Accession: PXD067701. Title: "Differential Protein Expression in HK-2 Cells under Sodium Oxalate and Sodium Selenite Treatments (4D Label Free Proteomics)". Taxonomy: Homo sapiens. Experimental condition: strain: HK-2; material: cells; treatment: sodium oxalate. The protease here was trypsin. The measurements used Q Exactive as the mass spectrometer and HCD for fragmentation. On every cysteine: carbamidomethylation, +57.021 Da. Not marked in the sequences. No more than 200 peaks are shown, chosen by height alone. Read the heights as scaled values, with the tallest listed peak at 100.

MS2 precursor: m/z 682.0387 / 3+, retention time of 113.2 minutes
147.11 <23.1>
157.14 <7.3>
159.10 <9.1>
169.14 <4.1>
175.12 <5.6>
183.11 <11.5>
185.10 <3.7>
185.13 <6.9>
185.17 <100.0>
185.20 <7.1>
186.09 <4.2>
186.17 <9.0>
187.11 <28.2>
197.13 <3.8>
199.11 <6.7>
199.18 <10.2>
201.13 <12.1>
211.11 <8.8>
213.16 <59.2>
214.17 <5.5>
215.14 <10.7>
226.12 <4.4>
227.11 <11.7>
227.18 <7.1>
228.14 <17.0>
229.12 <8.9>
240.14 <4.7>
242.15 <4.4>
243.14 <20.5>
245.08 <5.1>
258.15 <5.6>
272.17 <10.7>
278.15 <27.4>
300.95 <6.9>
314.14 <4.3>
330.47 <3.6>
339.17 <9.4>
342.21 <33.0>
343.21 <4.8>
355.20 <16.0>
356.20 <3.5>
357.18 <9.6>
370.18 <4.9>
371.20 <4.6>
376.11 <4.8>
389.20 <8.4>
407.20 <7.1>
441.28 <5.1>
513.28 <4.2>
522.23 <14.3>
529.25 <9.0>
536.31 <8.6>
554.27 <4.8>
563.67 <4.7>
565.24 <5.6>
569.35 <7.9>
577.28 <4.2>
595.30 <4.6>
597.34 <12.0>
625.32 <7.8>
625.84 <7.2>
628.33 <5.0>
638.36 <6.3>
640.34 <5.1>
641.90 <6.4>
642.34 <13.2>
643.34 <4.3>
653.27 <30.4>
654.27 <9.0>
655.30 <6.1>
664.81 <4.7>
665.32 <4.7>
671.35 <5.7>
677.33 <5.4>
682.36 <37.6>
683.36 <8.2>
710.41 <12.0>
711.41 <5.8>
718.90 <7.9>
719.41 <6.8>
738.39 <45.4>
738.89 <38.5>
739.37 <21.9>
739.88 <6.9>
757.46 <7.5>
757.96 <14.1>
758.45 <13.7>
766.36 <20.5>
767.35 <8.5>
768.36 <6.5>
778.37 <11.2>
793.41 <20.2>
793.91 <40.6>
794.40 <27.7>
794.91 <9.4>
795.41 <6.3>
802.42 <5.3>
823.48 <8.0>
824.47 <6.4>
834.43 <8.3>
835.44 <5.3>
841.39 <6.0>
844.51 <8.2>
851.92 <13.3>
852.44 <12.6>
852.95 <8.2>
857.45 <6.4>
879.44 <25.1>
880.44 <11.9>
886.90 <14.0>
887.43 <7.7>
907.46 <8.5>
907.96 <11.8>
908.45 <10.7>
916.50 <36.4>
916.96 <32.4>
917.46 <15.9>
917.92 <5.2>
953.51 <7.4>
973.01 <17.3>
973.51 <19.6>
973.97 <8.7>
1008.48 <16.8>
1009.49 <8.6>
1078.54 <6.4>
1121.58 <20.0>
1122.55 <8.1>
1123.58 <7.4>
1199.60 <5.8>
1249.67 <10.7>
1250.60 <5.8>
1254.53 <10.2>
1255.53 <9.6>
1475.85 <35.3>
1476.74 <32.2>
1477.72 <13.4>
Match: VLEVQPEKLELIMDEMK
Confidence: 99%
Monoisotopic mass: 2043.0632 Da
Error: +15.2 ppm
Share of listed intensity explained: 52%
Bonds covered: 15 of 16
Observed mass: 2043.094 Da
Order taken from the database: P6-E7
Interpreted peaks: 185.17 a2+ | 213.16 b2+ | 738.39 y12++ | 793.91 y13-NH3++ | 738.89 y12++ isotope | 342.21 b3+ | 653.27 y5+ | 794.40 y13-NH3++ isotope | 278.15 y2+ | 879.44 y7+ | 147.11 y1+ | 766.36 y6+ | 243.14 internal LE | 793.41 y13-H2O++ | 1121.58 y9+ | 973.51 y16++ isotope | 973.01 y16++ | 228.14 internal VQ | 1008.48 y8+ | 522.23 y4+ | 201.13 internal EV-CO | 880.44 y7+ isotope | 907.96 y15-NH3++ | 227.11 internal PE | 215.14 internal LE-CO | 1249.67 y10+ | 199.18 internal LI-CO | 357.18 internal EVQ | 339.17 internal EVQ-H2O | 794.91 y13-NH3++ 2nd isotope | 186.17 a2+ isotope | 654.27 y5+ isotope | 229.12 internal EV | 211.11 internal EV-H2O | 1009.49 y8+ isotope | 767.35 y6+ isotope | 907.46 y15-H2O++ | 389.20 y3-H2O+ | 625.32 y10++ | 227.18 internal LI | 407.20 y3+ | 199.11 internal PE-CO | 768.36 y6+ 2nd isotope | 795.41 y13-NH3++ 3rd isotope | 258.15 internal EK | 214.17 b2+ isotope | 802.42 y13++ | 441.28 b4+ | 245.08 internal DE | 343.21 b3+ isotope | 240.14 internal EK-H2O | 226.12 internal QP